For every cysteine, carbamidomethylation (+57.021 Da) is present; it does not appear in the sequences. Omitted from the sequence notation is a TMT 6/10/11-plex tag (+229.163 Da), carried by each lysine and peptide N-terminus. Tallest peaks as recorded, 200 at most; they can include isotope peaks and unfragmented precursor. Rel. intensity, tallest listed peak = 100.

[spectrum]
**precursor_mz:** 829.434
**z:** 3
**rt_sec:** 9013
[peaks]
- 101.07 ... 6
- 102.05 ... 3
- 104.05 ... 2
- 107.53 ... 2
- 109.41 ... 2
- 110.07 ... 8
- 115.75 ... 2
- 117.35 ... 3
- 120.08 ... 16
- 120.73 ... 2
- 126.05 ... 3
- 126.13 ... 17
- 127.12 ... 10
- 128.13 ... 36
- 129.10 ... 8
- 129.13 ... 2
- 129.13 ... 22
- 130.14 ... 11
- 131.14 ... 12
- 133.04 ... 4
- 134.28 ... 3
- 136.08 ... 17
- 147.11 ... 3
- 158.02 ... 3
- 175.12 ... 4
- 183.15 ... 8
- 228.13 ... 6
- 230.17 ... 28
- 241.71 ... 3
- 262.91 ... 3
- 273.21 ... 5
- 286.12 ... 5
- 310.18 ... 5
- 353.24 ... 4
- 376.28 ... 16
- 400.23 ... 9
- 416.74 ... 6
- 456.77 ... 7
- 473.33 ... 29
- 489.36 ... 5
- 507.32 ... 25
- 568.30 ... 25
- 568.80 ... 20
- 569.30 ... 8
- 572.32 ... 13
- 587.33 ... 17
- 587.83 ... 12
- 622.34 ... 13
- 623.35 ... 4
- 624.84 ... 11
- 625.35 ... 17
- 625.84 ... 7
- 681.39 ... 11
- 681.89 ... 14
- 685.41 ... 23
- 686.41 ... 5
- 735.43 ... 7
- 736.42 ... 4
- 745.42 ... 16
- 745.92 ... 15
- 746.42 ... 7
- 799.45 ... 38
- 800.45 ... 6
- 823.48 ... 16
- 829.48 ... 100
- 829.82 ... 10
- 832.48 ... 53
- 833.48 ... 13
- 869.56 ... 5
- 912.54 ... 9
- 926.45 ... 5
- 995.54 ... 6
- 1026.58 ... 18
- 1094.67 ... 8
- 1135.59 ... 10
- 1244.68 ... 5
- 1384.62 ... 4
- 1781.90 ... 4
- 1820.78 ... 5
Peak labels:
- 376.28: y1
- 507.32: y2
- 622.34: y3
- 735.43: y4
- 832.48: y5
- 416.74: y5²⁺
- 995.54: y6
- 572.32: b3
- 685.41: b4
- 799.45: b5
- 912.54: b6
- 1026.58: b7
- 1244.68: b9
- 228.13: internal LN
- 104.05: immonium M
- 120.08: immonium F
- 133.04: immonium C(cam)
- 136.08: immonium Y
- 230.17: tag ion
- 126.13: reporter ion
- 127.12: reporter ion
- 128.13: reporter ion
- 129.13: reporter ion
- 129.13: reporter ion
- 130.14: reporter ion
- 131.14: reporter ion
- 623.35: y3 13C
- 686.41: b4 13C
- 833.48: y5 13C
Peptide: DLNININFACSYPLDMK
Confidence in the match: high, 99%
Could also be: none close
Molecular formula: C105[13C]8H178N24[15N]2O32S2 | Calculated mass: 2485.2751 Da | Intensity explained: 47% | Bond coverage: 12 of 16 | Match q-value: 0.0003 | Source protein: Uromodulin (UMOD, A0ABI7Z939) | Protein positions: 417-433 | Precursor neutral mass: 2485.280 Da | Residues whose order the peaks leave open: D1-N3, F8-A9, C10-S11

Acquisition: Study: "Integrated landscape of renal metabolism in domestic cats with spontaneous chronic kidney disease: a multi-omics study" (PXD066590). The material is from Felis catus. Experimental condition: material: kidney medulla. Proteins were digested with trypsin. The measurements were made on Orbitrap Fusion Lumos.